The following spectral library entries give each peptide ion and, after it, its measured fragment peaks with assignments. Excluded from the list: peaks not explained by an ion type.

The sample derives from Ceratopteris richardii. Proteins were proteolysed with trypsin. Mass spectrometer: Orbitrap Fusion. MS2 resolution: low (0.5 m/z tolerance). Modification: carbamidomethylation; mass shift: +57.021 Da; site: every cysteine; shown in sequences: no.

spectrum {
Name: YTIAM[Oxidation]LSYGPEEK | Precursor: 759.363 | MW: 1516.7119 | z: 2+
| Product m/z | Int. | assignment |
| ---: | ---: | ---: |
| 502.27 | 34 | y4 |
| 559.20 | 85 | y5 |
| 627.40 | 30 | y11²⁺ |
| 722.34 | 36 | y6 |
| 750.03 | 100 | precursor-H2O²⁺ |
| 809.35 | 71 | y7 |
| 810.42 | 15 | y7 13C |
| 922.45 | 48 | y8 |
| 923.41 | 15 | y8 13C |
| 941.41 | 25 | b8-H2O |
| 959.38 | 17 | b8 |
| 998.46 | 19 | b9-H2O |
| 1069.48 | 58 | y9 |
| 1140.60 | 56 | y10 |
| 1141.49 | 28 | y10 13C |
| 1253.71 | 20 | y11 |
}
Confidence: almost certain, 99%

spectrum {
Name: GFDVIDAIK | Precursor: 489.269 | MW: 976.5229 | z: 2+
| Product m/z | Int. | assignment |
| ---: | ---: | ---: |
| 177.16 | 15 | a2 |
| 205.12 | 15 | b2 |
| 320.21 | 20 | b3 |
| 419.15 | 31 | b4 |
| 446.22 | 15 | y4 |
| 480.23 | 100 | precursor-H2O²⁺ |
| 559.31 | 49 | y5 |
| 560.47 | 10 | y5 13C |
| 658.42 | 29 | y6 |
| 659.39 | 12 | y6 13C |
| 773.43 | 78 | y7 |
| 774.39 | 27 | y7 13C |
| 831.43 | 20 | b8 |
}
Confidence: almost certain, 98%